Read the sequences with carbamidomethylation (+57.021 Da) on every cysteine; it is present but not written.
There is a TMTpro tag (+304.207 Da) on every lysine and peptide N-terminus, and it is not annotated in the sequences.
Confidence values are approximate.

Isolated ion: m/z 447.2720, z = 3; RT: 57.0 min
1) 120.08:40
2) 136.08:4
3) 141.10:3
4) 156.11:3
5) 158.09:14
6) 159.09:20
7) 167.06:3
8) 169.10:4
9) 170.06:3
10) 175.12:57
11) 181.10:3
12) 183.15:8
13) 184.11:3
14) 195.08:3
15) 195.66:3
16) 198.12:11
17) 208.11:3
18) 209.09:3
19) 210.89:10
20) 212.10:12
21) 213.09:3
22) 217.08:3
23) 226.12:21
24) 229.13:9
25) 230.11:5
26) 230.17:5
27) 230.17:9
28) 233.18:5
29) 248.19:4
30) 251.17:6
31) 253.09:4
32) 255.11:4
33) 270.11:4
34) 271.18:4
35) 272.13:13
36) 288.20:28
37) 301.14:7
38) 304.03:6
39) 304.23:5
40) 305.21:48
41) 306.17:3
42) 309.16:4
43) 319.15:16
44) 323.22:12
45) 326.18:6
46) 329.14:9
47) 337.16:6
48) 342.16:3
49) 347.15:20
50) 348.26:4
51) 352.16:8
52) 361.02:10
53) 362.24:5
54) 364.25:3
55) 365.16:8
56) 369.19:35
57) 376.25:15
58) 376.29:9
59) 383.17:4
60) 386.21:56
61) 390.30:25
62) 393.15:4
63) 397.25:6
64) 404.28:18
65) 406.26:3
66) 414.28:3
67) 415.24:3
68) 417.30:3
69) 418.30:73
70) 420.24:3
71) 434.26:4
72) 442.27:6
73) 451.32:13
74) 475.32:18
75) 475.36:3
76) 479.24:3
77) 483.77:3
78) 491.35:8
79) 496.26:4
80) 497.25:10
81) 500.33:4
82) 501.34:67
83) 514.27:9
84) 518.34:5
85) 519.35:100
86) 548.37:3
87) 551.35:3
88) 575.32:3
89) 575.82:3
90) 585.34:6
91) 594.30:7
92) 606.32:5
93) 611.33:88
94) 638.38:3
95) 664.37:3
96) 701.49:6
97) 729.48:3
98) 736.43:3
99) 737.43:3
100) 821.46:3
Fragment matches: 519.35 b2, 611.33 y5, 418.30 b1, 501.34 b2-H2O, 175.12 y1, 386.21 y3, 305.21 cleaved tag, 369.19 y3-NH3, 390.30 a1, 226.12 int(PQ), 158.09 y1-NH3, 272.13 y2-NH3, 212.10 int(PN), 198.12 int(PQ-CO), 497.25 y4-NH3, 514.27 y4, 491.35 a2, 594.30 y5-NH3, 701.49 a4, 496.26 y4-H2O, 729.48 b4, 184.11 int(PN-CO), 306.17 y5++, 821.46 y7
Top hit: LTPLPQPNR (confident)
Modified residues: only the fixed ones
Chemical formula: C54[13C]7H103N15[15N]2O16
Mass error: -0.2 ppm
Backbone bonds with an ion: 6 of 8
Taxon: Rattus norvegicus
Neutral mass: 1338.794 Da
Stretches of unproven order: P3-L4, P7-N8

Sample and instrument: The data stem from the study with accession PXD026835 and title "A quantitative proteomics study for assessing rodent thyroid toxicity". The analysed material came from Rattus norvegicus. Recorded for this sample: strain: Wistar (RjHan:WI), male; material: liver; fraction: 2. For digestion, trypsin was used. Data were collected with HCD fragmentation on Q Exactive HF.